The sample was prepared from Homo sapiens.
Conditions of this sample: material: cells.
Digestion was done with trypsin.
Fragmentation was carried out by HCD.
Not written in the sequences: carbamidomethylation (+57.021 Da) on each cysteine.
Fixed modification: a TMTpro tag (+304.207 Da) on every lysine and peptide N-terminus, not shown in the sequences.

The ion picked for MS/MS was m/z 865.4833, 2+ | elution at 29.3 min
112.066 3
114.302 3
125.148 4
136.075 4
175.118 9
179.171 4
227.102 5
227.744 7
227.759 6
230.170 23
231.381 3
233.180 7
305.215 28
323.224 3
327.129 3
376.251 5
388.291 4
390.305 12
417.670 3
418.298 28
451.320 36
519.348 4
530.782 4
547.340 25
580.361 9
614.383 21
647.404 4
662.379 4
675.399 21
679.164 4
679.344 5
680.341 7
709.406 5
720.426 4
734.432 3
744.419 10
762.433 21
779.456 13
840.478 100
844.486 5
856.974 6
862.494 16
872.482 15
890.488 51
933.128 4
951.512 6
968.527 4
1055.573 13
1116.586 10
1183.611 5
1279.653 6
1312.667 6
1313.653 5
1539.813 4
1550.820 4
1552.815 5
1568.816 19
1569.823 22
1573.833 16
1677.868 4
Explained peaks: {"y1": 451.320, "y2": 614.383, "y4": 840.478, "y5": 968.527, "y6": 1055.573, "y8": 1312.667, "b1": 418.298, "b2": 547.340, "b3": 675.399, "b4": 762.433, "b5": 890.488, "b7": 1116.586, "b8": 1279.653, "y5-NH3": 951.512, "b4-H2O": 744.419, "b5-H2O": 872.482, "a1": 390.305, "a2": 519.348, "a3": 647.404, "a4": 734.432, "a5": 862.494, "precursor-NH3²⁺": 856.974, "int PE": 227.102, "Y immonium": 136.075, "tag ion": 305.215}
Peptide candidates:
1. LEQSQPEYK	99%
Chemical formula: C65[13C]14H126N14[15N]4O24
Mass error: -1.3 ppm
Share of listed intensity explained: 66%
Backbone bonds with an ion: 7 of 8
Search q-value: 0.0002
Protein's organism: Homo sapiens
Measured neutral mass: 1728.952 Da